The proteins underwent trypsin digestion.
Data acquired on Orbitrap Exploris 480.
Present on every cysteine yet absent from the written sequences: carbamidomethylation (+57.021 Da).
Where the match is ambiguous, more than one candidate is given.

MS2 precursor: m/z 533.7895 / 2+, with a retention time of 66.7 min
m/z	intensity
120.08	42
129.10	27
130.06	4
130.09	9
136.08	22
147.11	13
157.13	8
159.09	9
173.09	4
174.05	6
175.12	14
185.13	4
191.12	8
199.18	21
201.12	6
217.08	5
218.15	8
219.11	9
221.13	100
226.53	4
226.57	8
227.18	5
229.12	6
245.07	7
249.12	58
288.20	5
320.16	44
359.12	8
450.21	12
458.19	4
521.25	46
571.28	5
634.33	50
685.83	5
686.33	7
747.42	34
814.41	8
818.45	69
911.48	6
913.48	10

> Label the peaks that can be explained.
m/z 175.12: y1 +R
m/z 450.21: y4 +SGM
m/z 521.25: y5 +A
m/z 634.33: y6 +I
m/z 747.42: y7 +L
m/z 818.45: y8 +A
m/z 249.12: b2 +TF
m/z 320.16: b3 +A
m/z 221.13: a2
m/z 157.13: int(AL-28)
m/z 185.13: int(AL)
m/z 191.12: int(FA-28)
m/z 199.18: int(LI-28)
m/z 219.11: int(FA)
m/z 227.18: int(LI)
m/z 120.08: imm. F

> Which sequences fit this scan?
TFALIASGMR
Estimated probability: 99%
Alternative assignments: nothing close

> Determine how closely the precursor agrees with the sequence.
Error +0.3 ppm vs. calculated m/z 533.7893.